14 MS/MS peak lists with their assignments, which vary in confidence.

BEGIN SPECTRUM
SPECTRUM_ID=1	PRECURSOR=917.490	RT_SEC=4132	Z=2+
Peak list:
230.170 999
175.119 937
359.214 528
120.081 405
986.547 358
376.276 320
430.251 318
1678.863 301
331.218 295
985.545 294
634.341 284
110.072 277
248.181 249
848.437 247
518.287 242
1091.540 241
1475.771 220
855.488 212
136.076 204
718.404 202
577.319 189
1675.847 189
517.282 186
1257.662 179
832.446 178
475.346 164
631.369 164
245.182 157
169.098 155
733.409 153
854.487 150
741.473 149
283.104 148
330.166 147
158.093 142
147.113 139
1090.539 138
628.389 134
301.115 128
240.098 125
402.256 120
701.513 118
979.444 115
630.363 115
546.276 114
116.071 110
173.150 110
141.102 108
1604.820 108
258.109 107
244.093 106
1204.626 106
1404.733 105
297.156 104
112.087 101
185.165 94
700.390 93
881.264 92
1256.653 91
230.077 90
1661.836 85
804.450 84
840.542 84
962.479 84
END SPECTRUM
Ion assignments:
- 112.087: imm. R-17
- 120.081: imm. F
- 158.093: y1-17
- 175.119: y1
- 230.170: tag ion
- 331.218: a1
- 359.214: b1
- 402.256: a2
- 430.251: b2
- 577.319: b3
- 630.363: y5
- 631.369: y5+i
- 634.341: b4
- 733.409: b5
- 848.437: b6
- 962.479: b7
- 985.545: y8
- 986.547: y8+i
- 1090.539: b8
- 1091.540: b8+i
- 1256.653: y11
- 1257.662: y11+i
Shortlist:
- (+229.16)-EAFGVDNQLLVQDR at M+1: 99%
Stretches of unproven order: L10-D13

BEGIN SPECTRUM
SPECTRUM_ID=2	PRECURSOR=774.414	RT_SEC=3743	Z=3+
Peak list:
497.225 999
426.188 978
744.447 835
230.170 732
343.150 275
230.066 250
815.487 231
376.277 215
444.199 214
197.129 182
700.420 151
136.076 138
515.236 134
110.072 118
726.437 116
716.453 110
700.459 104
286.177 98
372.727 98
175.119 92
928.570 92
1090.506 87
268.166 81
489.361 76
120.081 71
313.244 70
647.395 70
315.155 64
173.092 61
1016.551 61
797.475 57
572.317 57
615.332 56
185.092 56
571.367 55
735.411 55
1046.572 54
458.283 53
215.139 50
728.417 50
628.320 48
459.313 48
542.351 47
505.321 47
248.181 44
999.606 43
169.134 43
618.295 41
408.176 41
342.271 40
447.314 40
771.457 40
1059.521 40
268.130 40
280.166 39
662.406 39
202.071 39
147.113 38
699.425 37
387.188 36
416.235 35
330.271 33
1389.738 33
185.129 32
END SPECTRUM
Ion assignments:
- 230.170: tag ion
- 376.277: y1
- 505.321: y2
- 615.332: b3
- 700.420: a4
- 728.417: b4
- 735.411: y4
- 1090.506: b7
Shortlist:
- (+229.16)-QEQISC(+57.02)DVPVTVTEEK(+229.16) at M+1: 40%

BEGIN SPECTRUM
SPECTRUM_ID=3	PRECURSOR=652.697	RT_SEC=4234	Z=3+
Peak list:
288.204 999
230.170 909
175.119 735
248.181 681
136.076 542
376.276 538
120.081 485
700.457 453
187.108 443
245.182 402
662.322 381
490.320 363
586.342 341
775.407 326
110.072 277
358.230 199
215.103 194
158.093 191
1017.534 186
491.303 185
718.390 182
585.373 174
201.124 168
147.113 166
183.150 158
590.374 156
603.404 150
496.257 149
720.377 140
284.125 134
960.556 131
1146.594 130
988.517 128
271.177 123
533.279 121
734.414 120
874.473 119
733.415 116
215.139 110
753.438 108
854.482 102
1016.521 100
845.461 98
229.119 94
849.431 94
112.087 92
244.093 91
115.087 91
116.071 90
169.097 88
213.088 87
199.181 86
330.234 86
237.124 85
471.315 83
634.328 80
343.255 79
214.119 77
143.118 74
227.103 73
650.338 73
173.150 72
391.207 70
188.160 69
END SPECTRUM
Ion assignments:
- 136.076: imm. Y
- 230.170: tag ion
- 376.276: y1
- 491.303: y2
- 533.279: b3
- 590.374: y3
- 634.328: a4
- 662.322: b4
- 753.438: y4
- 775.407: b5
- 854.482: y5
- 874.473: b6
- 988.517: b7
Shortlist:
- (+229.16)-STDEIVNITYVDK(+229.16) at M+1: 99%
Stretches of unproven order: S1-D3

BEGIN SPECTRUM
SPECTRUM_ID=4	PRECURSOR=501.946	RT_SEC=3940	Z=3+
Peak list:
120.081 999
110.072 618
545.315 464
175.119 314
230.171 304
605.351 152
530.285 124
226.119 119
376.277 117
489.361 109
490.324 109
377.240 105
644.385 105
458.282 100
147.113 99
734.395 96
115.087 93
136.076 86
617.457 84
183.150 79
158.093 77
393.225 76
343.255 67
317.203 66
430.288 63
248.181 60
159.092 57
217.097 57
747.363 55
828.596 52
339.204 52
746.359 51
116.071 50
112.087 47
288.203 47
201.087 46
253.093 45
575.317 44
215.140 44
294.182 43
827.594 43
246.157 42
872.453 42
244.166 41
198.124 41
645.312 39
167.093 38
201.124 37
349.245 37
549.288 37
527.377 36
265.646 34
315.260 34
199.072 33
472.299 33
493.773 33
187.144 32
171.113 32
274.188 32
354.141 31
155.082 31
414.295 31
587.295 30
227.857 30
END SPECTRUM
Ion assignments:
- 110.072: imm. H
- 112.087: imm. R-17
- 120.081: imm. F
- 158.093: y1-17
- 175.119: y1
- 187.144: int(LT-28)
- 215.140: int(LT)
- 230.171: tag ion
- 246.157: y2
- 253.093: int(DH)
- 265.646: y4(2+)
- 317.203: b1
- 354.141: int(TDH)
- 393.225: y3
- 430.288: b2
- 530.285: y4
- 545.315: b3
- 644.385: b4
- 645.312: y5
- 746.359: y6
- 747.363: y6+i
Shortlist:
- (+229.16)-SIDVLTDHFAR at M+1: 99%
Stretches of unproven order: none

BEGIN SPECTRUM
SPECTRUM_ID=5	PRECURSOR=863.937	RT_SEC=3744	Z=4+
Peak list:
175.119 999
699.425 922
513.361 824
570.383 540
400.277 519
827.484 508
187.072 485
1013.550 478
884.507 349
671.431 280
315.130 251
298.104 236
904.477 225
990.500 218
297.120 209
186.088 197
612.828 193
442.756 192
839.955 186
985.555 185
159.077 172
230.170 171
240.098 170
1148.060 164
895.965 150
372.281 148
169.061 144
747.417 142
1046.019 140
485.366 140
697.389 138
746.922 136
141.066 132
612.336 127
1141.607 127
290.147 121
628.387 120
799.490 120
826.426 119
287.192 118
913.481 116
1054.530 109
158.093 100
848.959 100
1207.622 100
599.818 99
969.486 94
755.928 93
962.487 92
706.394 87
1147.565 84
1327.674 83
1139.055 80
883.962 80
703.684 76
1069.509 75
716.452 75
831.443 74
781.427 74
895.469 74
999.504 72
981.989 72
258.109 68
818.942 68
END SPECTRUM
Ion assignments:
- 158.093: y1-17
- 159.077: int(GE-28)
- 169.061: int(GE-18)
- 175.119: y1
- 186.088: int(QG)
- 187.072: int(GE)
- 230.170: tag ion
- 240.098: int(EQ-18)
- 258.109: int(EQ)
- 287.192: b1
- 290.147: y2
- 297.120: int(GEQ-18)
- 315.130: int(GEQ)
- 372.281: a2
- 400.277: b2
- 485.366: a3
- 513.361: b3
- 570.383: b4
- 612.336: y10-18(2+)
- 612.828: y10-17(2+)
- 671.431: a5
- 697.389: y12-18(2+)
- 699.425: b5
- 706.394: y12(2+)
- 746.922: y13-18(2+)
- 747.417: y13-17(2+)
- 755.928: y13(2+)
- 799.490: a6
- 827.484: b6
- 839.955: y15-18(2+)
- 848.959: y15(2+)
- 884.507: b7
- 904.477: y16-18(2+)
- 913.481: y16(2+)
- 962.487: y17-17(2+)
- 985.555: a8
- 990.500: y18-18(2+)
- 999.504: y18(2+)
- 1013.550: b8
- 1054.530: y19-18(2+)
- 1141.607: b9
- 1147.565: y21-18(2+)
- 1148.060: y21-17(2+)
- 1327.674: b11
Shortlist:
- (+229.16)-GLIGEQGEQGEQGDEGEVGIP(+15.99)GRLENLRDR: 60%

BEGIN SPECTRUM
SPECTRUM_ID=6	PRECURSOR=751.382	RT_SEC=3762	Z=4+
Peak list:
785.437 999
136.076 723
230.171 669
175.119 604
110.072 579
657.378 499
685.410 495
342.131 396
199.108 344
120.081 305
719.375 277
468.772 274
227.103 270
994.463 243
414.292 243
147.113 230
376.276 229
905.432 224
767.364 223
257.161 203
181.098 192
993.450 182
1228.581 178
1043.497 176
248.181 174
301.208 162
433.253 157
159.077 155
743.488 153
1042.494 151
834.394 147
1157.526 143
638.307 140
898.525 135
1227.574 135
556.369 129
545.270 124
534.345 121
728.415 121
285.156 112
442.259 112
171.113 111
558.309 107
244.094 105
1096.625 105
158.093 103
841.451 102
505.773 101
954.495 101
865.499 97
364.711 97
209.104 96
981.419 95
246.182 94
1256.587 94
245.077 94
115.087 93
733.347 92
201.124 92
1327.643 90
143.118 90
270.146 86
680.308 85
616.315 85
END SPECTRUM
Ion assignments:
- 110.072: imm. H
- 136.076: imm. Y
- 158.093: y1-17
- 175.119: y1
- 230.171: tag ion
- 244.094: int(DAG)
- 285.156: int(VNA)
- 301.208: b1
- 342.131: int(PED)
- 414.292: b2
- 545.270: y5
- 657.378: b4
- 728.415: b5
- 733.347: y7
- 785.437: b6
- 834.394: y8
- 898.525: b7
- 905.432: y9
- 1042.494: y10
- 1043.497: y10+i
- 1227.574: y12
- 1228.581: y12+i
Shortlist:
- (+229.16)-AIQDAGIAPEDVTYVNAHATSTPTGDR at M+3: 99%
Stretches of unproven order: Q3-D4, A8-V15, N16-A17, S21-T22, P23-D26

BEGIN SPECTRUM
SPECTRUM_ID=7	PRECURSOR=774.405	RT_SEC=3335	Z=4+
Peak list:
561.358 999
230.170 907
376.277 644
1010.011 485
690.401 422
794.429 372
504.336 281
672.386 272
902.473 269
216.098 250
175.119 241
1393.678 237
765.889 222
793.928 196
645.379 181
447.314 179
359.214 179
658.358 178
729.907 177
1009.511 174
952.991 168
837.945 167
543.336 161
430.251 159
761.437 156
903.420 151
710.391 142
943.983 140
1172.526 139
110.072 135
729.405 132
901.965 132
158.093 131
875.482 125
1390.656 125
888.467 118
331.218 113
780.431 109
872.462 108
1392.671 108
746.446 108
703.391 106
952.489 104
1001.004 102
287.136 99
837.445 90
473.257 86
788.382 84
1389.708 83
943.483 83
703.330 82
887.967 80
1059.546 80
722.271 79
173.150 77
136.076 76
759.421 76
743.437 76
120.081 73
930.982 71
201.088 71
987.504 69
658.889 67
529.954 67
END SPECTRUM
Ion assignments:
- 201.088: int(AE)
- 216.098: int(TN)
- 230.170: tag ion
- 287.136: int(TNA)
- 331.218: a1
- 359.214: b1
- 376.277: y1
- 430.251: b2
- 447.314: y2
- 504.336: y3
- 543.336: b3
- 561.358: y4
- 658.358: b4
- 672.386: b8(2+)
- 690.401: y5
- 729.405: b9(2+)
- 729.907: b9(2+)+i
- 761.437: y6
- 793.928: b10(2+)
- 794.429: b10(2+)+i
- 837.445: b11(2+)
- 837.945: b11(2+)+i
- 872.462: b6
- 875.482: y7
- 888.467: y21(3+)
- 901.965: b12(2+)
- 902.473: b12(2+)+i
- 943.483: b13-18(2+)
- 943.983: b13-17(2+)
- 952.489: b13(2+)
- 952.991: b13(2+)+i
- 1001.004: b14-17(2+)
- 1009.511: b14(2+)
- 1010.011: b14(2+)+i
Shortlist:
- (+229.16)-EAIDDVNK(+229.16)NESETNVTNAEGGAK(+229.16) at M+2: 99%
Stretches of unproven order: D5-V6, N7-K8, V15-T16

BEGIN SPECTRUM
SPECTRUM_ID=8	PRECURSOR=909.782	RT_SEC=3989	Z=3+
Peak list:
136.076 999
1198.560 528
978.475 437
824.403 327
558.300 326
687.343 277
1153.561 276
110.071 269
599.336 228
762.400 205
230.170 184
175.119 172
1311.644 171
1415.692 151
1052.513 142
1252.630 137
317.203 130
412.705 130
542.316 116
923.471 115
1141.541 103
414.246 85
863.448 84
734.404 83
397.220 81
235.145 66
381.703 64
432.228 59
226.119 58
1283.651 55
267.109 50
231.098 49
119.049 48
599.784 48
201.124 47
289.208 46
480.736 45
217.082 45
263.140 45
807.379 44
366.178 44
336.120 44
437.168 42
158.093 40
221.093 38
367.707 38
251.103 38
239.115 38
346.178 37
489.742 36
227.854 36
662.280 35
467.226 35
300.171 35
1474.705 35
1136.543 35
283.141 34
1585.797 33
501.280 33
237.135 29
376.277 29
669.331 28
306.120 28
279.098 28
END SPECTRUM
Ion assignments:
- 110.071: imm. H
- 136.076: imm. Y
- 158.093: y1-17
- 175.119: y1
- 201.124: int(VT)
- 217.082: int(TD)
- 221.093: int(GY)
- 226.119: int(PQ)
- 230.170: tag ion
- 231.098: int(TE)
- 235.145: int(YV-28)
- 237.135: int(VH)
- 239.115: int(HE-28)
- 251.103: int(DY-28)
- 263.140: int(YV)
- 267.109: int(HE)
- 279.098: int(DY)
- 283.141: int(PQG)
- 289.208: a1
- 300.171: y3-17
- 317.203: b1
- 336.120: int(DYG)
- 366.178: int(EVH)
- 397.220: y4-17
- 412.705: y8(2+)
- 414.246: y4
- 437.168: int(GYTD)
- 467.226: int(TEVH)
- 501.280: y5
- 542.316: b3
- 558.300: y6
- 599.336: b4
- 662.280: int(PQGYTD)
- 669.331: y7-18
- 687.343: y7
- 734.404: a5
- 762.400: b5
- 807.379: y8-17
- 824.403: y8
- 863.448: b6
- 923.471: y9
- 978.475: b7
- 1052.513: y10
- 1136.543: y11-17
- 1141.541: b8
- 1153.561: y11
- 1198.560: b9
- 1252.630: y12
- 1283.651: a10
- 1311.644: b10
- 1415.692: y13
- 1474.705: b11
- 1585.797: y15
Shortlist:
- (+229.16)-SPQGYTDYGIYVTEVHEGSPAAR at M+1: 99%
Stretches of unproven order: P2-Q3, P20-A22

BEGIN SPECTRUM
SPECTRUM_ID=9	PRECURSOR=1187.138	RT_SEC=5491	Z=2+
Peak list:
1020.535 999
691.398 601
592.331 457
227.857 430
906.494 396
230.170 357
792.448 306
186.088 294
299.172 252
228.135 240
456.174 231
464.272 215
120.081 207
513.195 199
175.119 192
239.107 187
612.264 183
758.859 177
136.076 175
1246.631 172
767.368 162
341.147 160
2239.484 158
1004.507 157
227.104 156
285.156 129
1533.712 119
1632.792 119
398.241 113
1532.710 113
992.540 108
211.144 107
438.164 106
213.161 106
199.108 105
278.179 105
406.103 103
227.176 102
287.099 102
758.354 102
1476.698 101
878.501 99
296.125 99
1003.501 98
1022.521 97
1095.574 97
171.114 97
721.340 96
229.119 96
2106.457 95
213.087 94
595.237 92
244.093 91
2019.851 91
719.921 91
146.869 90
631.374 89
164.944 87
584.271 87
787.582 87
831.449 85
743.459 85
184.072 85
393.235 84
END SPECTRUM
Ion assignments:
- 136.076: imm. Y
- 213.161: y2-18
- 230.170: tag ion
- 285.156: int(NAV)
- 287.099: int(NDG)
- 299.172: int(AQV)
- 341.147: int(NPE)
- 393.235: b1
- 398.241: int(VINA)
- 456.174: int(PEND)
- 464.272: b2
- 513.195: int(PENDG)
- 592.331: b3
- 612.264: int(PENDGV)
- 691.398: b4
- 792.448: b5
- 878.501: a6
- 906.494: b6
- 992.540: a7
- 1003.501: b7-17
- 1004.507: b7-17+i
- 1020.535: b7
- 1246.631: b9
- 1532.710: b12
- 1533.712: b12+i
Shortlist:
- (+229.16)-YAQVTNNPENDGVINAVLLV at M+1: 50%
- (+229.16)-YAQVTNNPEN(+0.98)DGVINAVLLV: 35%

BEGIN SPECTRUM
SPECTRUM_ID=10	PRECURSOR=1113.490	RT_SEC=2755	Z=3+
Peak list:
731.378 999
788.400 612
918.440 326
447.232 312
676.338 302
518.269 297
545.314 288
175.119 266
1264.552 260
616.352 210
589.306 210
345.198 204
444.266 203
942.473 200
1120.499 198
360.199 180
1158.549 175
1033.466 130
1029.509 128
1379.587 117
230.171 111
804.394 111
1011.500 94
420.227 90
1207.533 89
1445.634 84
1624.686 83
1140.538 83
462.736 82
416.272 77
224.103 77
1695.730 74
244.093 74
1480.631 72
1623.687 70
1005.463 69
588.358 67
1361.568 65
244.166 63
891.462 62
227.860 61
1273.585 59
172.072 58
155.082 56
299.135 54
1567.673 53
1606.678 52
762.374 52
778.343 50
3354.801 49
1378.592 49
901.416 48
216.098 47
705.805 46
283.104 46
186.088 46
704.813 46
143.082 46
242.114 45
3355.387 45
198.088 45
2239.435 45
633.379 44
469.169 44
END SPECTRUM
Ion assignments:
- 143.082: int(AA)
- 155.082: int(GP)
- 172.072: int(NG)
- 175.119: y1
- 186.088: int(GQ)
- 198.088: int(TN-18)
- 216.098: int(TN)
- 224.103: int(PGS-18)
- 230.171: tag ion
- 242.114: int(PGS)
- 244.093: int(ADG)
- 299.135: int(GPGS)
- 345.198: b1
- 360.199: y3
- 416.272: a2
- 444.266: b2
- 447.232: y4
- 518.269: y5
- 545.314: b3
- 588.358: a4
- 589.306: y6
- 616.352: b4
- 676.338: y7
- 731.378: b5
- 788.400: b6
- 804.394: y8
- 901.416: y9-17
- 918.440: y9
- 942.473: b8
- 1011.500: b9-18
- 1029.509: b9
- 1033.466: y10
- 1120.499: y11
- 1140.538: b10-18
- 1158.549: b10
- 1207.533: y12
- 1264.552: y13
- 1273.585: b11
- 1361.568: y14-17
- 1378.592: y14
- 1445.634: b13
- 1606.678: y17-17
- 1623.687: y17
- 1624.686: y17+i
Shortlist:
- (+229.16)-DVTADGPGSEN(+0.98)GDAGAAGSTNGSSDNQSAASGQR: 65%
- (+229.16)-DVTADGPGSENGDAGAAGSTN(+0.98)GSSDNQSAASGQR: 30%

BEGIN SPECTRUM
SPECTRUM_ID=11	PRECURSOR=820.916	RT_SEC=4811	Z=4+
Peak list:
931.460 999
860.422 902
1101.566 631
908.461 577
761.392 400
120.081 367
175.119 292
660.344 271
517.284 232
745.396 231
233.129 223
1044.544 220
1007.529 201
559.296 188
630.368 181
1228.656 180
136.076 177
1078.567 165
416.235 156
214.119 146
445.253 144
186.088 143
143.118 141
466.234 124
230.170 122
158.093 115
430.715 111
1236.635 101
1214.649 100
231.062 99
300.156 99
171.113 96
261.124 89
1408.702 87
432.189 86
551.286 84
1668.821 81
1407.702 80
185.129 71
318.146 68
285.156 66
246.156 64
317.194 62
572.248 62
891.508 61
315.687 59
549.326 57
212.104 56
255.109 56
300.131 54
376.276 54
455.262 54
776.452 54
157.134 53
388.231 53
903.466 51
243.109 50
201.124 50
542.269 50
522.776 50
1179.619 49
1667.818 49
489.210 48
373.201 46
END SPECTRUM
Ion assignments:
- 120.081: imm. F
- 136.076: imm. Y
- 143.118: int(IG-28)
- 157.134: int(AI-28)
- 158.093: y1-17
- 171.113: int(IG)
- 175.119: y1
- 185.129: int(AI)
- 186.088: int(NA)
- 212.104: int(NP)
- 214.119: int(VN)
- 230.170: tag ion
- 231.062: int(DD)
- 233.129: int(PY-28)
- 243.109: int(NGA)
- 246.156: y2
- 261.124: int(PY)
- 285.156: int(VNA)
- 300.131: int(NAN)
- 300.156: int(DAI)
- 317.194: y3
- 318.146: int(PYG)
- 388.231: y4
- 416.235: b2
- 432.189: int(NPYG)
- 445.253: y5
- 489.210: int(PYGNG)
- 517.284: b3
- 542.269: y6-17
- 559.296: y6
- 630.368: b4
- 660.344: y7
- 745.396: b5
- 761.392: y8
- 860.422: b6
- 903.466: a7
- 908.461: y9
- 931.460: b7
- 1007.529: y10
- 1044.544: b8
- 1078.567: y11
- 1101.566: b9
- 1179.619: y12
- 1214.649: b10
- 1236.635: y13
- 1407.702: y15
- 1408.702: y15+i
- 1667.818: y17
- 1668.821: y17+i
Shortlist:
- (+229.16)-ADTLDDAIGIVNANPYGNGTAVFTTNGAAAR at M+1: 95%
Stretches of unproven order: A1-D2, V11-N14, P15-Y16, G17-N18

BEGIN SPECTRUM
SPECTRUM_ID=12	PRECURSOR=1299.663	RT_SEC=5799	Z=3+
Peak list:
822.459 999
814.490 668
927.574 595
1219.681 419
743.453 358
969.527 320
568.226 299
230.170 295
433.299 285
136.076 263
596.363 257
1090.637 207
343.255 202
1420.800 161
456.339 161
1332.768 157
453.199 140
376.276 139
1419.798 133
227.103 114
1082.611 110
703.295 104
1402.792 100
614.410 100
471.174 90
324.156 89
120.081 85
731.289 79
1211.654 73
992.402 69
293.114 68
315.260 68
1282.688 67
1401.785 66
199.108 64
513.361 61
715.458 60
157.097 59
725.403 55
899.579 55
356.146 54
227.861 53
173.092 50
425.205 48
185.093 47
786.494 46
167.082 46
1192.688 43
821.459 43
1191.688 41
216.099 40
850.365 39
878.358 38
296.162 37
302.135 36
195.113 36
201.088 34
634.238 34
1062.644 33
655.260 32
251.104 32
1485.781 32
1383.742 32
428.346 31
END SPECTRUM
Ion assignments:
- 120.081: imm. F
- 136.076: imm. Y
- 157.097: int(SP-28)
- 167.082: int(SP-18)
- 173.092: int(TA)
- 185.093: int(SP)
- 195.113: int(PP)
- 199.108: int(PE-28)
- 201.088: int(EA)
- 216.099: int(NT)
- 227.103: int(PE)
- 230.170: tag ion
- 293.114: int(YE)
- 302.135: int(TEA)
- 315.260: a1
- 324.156: int(PPE)
- 343.255: b1
- 356.146: int(PEE)
- 376.276: y1
- 428.346: a2
- 433.299: y2
- 453.199: int(PPEE)
- 456.339: b2
- 471.174: int(PEED)
- 513.361: b3
- 568.226: int(PPEED)
- 596.363: y3
- 614.410: b4
- 634.238: int(PEEDY)
- 715.458: a5
- 725.403: y4
- 731.289: int(PPEEDY)
- 743.453: b5
- 786.494: a6
- 814.490: b6
- 822.459: y5
- 899.579: a7
- 927.574: b7
- 969.527: y6
- 1062.644: a8
- 1082.611: y7
- 1090.637: b8
- 1191.688: a9
- 1192.688: a9+i
- 1211.654: y8
- 1219.681: b9
- 1282.688: y9
- 1332.768: b10
- 1383.742: y10
- 1401.785: b11-18
- 1402.792: b11-18+i
- 1419.798: b11
- 1420.800: b11+i
Shortlist:
- (+229.16)-LIGTEAIYEISPPEEDYFNTTAELFPEYGK(+229.16) at M+2: 98%
Stretches of unproven order: P12-T20

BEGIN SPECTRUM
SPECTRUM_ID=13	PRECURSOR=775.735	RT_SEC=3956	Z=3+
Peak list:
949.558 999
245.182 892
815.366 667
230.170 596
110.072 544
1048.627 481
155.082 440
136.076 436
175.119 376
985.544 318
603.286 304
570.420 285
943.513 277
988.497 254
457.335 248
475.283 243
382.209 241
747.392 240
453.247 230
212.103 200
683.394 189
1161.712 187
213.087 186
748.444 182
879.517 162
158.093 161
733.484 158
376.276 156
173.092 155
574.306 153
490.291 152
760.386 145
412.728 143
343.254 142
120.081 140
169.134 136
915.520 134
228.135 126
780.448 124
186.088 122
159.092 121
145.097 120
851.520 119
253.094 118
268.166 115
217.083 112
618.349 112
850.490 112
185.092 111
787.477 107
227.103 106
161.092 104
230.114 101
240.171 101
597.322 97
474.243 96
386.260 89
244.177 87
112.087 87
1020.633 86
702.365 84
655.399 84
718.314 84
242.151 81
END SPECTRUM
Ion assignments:
- 112.087: imm. R-17
- 158.093: y1-17
- 175.119: y1
- 230.170: tag ion
- 343.254: b1
- 474.243: y4
- 490.291: b2
- 603.286: y5
- 618.349: b3
- 683.394: b4-64
- 718.314: y6
- 747.392: b4
- 780.448: b5-64
- 815.366: y7
- 879.517: b6-64
- 915.520: a6
- 943.513: b6
Shortlist:
- (+229.16)-LM(+15.99)QEPVPGINAIPDENNAR at M+2: 90%
- (+229.16)-LM(+15.99)QEPVPGIN(+0.98)AIPDENNAR at M+1: 5%
Stretches of unproven order: P5-V6, P7-I12, N16-A18

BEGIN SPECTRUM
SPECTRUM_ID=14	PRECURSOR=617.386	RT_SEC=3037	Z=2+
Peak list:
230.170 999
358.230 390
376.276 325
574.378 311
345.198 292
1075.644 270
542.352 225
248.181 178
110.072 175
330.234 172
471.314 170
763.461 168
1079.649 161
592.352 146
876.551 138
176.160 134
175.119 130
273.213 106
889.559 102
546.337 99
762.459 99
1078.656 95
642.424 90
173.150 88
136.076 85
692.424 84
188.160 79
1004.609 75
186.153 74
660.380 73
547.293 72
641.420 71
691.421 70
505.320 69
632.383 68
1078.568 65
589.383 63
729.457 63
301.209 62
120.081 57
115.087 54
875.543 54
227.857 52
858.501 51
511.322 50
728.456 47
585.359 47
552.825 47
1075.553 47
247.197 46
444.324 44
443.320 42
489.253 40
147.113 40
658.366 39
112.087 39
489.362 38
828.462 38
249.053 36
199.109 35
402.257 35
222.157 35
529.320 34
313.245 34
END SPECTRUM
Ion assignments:
- 230.170: tag ion
- 330.234: a1
- 358.230: b1
- 376.276: y1
- 443.320: a2
- 471.314: b2
- 505.320: y2
- 542.352: b3
- 592.352: y3
- 641.420: b4
- 642.424: b4+i
- 691.421: y4
- 692.424: y4+i
- 728.456: b5
- 729.457: b5+i
- 762.459: y5
- 763.461: y5+i
- 875.543: y6
- 876.551: y6+i
Shortlist:
- (+229.16)-QIAVSEK(+229.16) at M+1: 99%
Stretches of unproven order: none

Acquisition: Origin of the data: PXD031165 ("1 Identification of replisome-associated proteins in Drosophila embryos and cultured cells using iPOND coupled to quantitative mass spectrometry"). Source organism: Drosophila melanogaster. For digestion, trypsin was used. Fragmented by HCD.